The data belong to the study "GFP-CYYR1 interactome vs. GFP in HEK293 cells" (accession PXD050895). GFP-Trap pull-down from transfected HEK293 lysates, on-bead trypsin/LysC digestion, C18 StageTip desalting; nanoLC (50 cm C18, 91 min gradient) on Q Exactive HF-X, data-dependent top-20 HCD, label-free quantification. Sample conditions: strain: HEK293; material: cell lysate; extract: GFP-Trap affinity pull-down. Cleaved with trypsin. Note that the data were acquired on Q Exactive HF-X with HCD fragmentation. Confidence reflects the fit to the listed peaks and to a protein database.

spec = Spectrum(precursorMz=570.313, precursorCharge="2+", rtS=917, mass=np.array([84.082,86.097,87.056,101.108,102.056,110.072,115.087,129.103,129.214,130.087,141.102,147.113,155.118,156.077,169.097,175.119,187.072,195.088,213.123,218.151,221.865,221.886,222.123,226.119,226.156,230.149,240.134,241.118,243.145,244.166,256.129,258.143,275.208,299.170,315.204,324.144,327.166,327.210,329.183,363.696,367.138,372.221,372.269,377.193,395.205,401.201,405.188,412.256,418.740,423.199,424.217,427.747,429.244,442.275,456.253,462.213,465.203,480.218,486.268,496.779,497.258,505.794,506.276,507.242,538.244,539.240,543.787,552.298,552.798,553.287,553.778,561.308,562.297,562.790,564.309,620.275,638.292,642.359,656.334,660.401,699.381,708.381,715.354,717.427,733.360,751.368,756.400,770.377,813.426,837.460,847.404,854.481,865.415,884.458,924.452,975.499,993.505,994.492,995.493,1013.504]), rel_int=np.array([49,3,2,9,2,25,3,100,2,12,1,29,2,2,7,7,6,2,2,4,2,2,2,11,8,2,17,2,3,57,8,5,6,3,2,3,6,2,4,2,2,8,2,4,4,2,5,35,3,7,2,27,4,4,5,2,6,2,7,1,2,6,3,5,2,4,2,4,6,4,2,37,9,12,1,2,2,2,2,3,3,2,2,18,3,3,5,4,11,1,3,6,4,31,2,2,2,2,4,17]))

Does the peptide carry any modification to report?
No, none.

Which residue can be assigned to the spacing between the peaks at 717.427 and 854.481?
The gap amounts to 137.054; the matching residue is histidine (H) at residue mass 137.059.

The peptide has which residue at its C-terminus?
That is lysine (K).

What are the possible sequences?
EGVHGGTLNKK
Chance of being right: 0.99

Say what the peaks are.
84.08 Imm-K-NH3, 86.10 Imm-L/I, 87.06 Imm-N, 101.11 Imm-K, 102.06 a1, 110.07 Imm-H, 129.10 y1-H2O, 130.09 y1-NH3, 147.11 y1, 187.07 b2, 258.14 a3, 275.21 y2, 372.22 y3-NH3, 395.21 a4, 405.19 b4-H2O, 418.74 y8-H2O++, 423.20 b4, 427.75 y8++, 462.21 b5-H2O, 480.22 b5, 496.78 y10-H2O++, 497.26 b10++, 505.79 y10++, 561.31 p-H2O++, 620.28 b7-H2O, 638.29 b7, 660.40 y6, 717.43 y7, 733.36 b8-H2O, 751.37 b8, 837.46 y8-NH3, 847.40 b9-H2O, 854.48 y8, 865.42 b9, 975.50 b10-H2O, 993.51 b10
Probably mixed in: KEAGGGGVGGPGAK (2+), giving 218.15 y2, 329.18 b3, 429.24 y5, 486.27 y6, 642.36 y8, 656.33 b8, 699.38 y9, 756.40 y10, 770.38 b10, 813.43 y11, 884.46 y12, 924.45 b12, 995.49 b13, 1013.50 y13